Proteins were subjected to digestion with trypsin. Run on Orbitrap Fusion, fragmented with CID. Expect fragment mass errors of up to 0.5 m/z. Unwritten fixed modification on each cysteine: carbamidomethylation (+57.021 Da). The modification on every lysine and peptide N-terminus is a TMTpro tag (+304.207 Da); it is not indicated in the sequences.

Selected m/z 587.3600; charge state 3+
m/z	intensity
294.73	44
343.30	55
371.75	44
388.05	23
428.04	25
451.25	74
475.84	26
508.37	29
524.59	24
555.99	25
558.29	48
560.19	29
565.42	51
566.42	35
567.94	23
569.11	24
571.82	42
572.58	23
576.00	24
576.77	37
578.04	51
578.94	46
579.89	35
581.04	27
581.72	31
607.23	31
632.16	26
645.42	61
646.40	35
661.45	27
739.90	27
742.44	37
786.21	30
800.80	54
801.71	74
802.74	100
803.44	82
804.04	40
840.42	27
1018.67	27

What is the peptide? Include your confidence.
NLLPYLGPHK (prob. 0.99)

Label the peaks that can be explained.
294.73,y2^2
343.30,y3^2
371.75,y4^2 or b4^2
428.04,y5^2
451.25,y1
558.29,y7^2
578.04,b8-18^2
581.72,p-18^3
645.42,b3
742.44,y4 or b4
1018.67,y6 or b6

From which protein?
Ras GTPase-activating protein 2 (RASA2, Q15283), residues 49 to 58.

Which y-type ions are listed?
y1, y2, y3, y5 and y7.